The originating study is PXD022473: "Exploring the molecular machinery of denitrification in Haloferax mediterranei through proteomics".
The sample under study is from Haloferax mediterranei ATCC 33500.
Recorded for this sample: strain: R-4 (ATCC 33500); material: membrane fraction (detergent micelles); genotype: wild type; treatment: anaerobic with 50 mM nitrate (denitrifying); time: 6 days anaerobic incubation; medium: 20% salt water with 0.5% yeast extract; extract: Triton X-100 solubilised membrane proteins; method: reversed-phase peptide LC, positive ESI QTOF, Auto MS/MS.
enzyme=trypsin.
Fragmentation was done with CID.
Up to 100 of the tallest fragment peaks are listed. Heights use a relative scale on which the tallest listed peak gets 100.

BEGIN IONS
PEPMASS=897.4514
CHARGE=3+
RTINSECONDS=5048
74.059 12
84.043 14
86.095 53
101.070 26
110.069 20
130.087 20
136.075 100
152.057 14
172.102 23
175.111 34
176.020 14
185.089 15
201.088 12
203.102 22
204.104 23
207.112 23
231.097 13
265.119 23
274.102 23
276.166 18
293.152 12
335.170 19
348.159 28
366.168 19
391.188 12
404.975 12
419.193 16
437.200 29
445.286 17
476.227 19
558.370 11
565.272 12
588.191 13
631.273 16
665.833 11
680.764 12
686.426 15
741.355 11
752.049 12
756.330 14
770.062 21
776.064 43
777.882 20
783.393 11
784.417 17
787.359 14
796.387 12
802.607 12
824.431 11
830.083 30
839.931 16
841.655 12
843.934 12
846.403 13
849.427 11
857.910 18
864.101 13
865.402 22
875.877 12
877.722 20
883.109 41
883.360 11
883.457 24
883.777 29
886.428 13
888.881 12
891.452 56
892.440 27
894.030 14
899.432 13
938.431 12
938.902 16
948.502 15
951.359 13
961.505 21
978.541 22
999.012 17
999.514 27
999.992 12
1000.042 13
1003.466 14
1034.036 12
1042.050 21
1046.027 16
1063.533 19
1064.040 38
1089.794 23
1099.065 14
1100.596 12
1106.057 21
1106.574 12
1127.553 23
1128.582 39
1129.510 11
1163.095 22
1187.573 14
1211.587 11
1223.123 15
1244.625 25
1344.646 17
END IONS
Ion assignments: 445.286: y3 | 558.370: y4 | 686.426: y5 | 978.541: y7 | 948.502: y15++ | 999.012: y16++ | 1063.533: y17++ | 1099.065: y18++ | 1127.553: y19++ | 1163.095: y20++ | 1244.625: y21++ | 830.083: y21+++ | 203.102: b2 | 366.168: b3 | 437.200: b4 | 565.272: b6 | 938.431: b17++ | 961.505: y7-NH3 | 665.833: y10-NH3++ | 185.089: b2-H2O | 348.159: b3-H2O | 419.193: b4-H2O | 74.059: a1 | 891.452: p-H2O+++ | 84.043: immonium E-H2O | 86.095: immonium L/I | 101.070: immonium Q | 110.069: immonium H | 136.075: immonium Y | 999.514: y16++ M+1 | 1064.040: y17++ M+1
Ranking:
1. TTYAGAETGHQLLHTMYEQLVK[Carbamyl]R (confidence 85%)
Modifications: carbamylation on K22 | Elemental formula: C117H184N34O37S | Share of listed intensity explained: 39% | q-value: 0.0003 | From protein: succinate dehydrogenase (sdhA, I3R8D5) | Position in protein: 121-143 | Measured neutral mass: 2689.332 Da | Order not fixed by the main ion series: G9-M16, V21-R23